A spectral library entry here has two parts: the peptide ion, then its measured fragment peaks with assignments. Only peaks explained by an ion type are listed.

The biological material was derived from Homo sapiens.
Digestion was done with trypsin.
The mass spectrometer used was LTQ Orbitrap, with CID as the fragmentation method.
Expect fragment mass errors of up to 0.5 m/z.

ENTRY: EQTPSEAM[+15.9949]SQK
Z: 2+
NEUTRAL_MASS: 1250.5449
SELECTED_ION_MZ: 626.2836
   peak_mz     I(rel)        Ion
    258.23         12 b2 or y2-17
    341.11         42      b3-18
    359.20         18         b3
    362.44         13         y3
    447.24         40       y8^2
    497.73         47       y9^2
    580.17         14         y5
    796.35         21         y7
    893.27        100         y8
    994.38         15         y9
Confidence: 99%